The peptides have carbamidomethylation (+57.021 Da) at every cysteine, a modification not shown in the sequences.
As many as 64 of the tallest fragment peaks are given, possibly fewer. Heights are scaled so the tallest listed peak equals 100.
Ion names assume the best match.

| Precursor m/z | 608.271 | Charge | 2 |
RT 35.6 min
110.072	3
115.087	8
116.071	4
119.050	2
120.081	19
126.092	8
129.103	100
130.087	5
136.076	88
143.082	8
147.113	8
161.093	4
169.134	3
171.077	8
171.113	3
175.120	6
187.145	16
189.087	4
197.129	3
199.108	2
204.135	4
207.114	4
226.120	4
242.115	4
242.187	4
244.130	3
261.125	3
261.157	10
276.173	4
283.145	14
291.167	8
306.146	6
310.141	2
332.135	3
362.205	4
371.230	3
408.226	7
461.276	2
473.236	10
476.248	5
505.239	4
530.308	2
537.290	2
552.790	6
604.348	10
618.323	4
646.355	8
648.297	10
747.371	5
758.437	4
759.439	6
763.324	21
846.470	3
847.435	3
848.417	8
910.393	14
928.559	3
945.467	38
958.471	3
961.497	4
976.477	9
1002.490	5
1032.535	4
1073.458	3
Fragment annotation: 115.087 [a2], 120.081 [imm. F], 129.103 [y1-H2O], 130.087 [y1-NH3], 136.076 [imm. Y], 143.082 [b2], 147.113 [y1], 204.135 [y2], 291.167 [y3], 306.146 [b3], 362.205 [y4], 476.248 [y5], 648.297 [y7], 763.324 [y8], 910.393 [y9], 1073.458 [y10]
Assignment: AAYFDGDNASGK, 0.99
Modifications: none | Elemental formula: C52H74N14O20 | Monoisotopic mass: 1214.5204 Da | Intensity explained: 53% | Cleavages seen: 9 of 11 | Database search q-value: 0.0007 | Organism: Candida albicans | Measured neutral mass: 1214.527 Da | Order taken from the database: G6-D7

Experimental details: Sampled organism(s): Candida albicans. Experimental condition: material: isolated mitochondria; extract: FASP trypsin digest. Proteolysis was carried out with trypsin. Precursors were fragmented using HCD; instrument: LTQ Orbitrap Elite.